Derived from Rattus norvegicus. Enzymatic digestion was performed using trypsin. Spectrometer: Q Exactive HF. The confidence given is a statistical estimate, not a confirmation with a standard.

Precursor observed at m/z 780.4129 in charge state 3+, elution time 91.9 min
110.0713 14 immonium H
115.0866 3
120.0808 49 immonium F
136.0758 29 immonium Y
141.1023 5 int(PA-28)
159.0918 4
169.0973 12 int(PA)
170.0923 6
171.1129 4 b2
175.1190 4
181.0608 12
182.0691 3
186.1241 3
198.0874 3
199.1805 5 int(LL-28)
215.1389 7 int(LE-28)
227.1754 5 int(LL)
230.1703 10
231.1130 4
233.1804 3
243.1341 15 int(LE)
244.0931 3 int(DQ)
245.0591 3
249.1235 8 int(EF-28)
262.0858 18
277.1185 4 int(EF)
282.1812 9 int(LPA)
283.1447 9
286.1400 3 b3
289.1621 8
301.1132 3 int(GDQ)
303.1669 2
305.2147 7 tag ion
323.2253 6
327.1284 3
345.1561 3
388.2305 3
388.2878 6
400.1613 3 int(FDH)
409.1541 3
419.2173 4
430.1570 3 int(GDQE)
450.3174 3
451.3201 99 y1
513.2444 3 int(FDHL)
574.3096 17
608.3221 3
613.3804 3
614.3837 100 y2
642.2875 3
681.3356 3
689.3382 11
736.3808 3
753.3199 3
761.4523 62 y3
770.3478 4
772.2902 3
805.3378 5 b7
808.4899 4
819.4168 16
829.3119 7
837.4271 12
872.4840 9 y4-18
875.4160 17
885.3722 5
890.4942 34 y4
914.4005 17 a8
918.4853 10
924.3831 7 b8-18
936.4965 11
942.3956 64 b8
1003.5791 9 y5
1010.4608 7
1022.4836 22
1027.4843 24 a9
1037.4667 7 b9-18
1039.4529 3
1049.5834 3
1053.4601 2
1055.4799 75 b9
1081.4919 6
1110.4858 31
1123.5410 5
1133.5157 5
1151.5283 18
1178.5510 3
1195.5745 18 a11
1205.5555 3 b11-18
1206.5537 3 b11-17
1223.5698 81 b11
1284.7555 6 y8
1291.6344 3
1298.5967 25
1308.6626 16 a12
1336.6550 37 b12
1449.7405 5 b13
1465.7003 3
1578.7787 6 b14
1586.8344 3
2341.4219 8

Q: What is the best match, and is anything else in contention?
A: IGDQEFDHLPALLEFYK(+304.21)
How sure: 99%

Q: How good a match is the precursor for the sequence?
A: Compared with the calculated m/z (780.4129), the error amounts to -0.1 ppm.

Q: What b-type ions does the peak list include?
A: b2, b3, b7, b8, b9, b11, b12, b13 and b14.

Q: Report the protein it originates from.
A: Crk-like protein (Crkl, Q5U2U2), residues 73 to 89.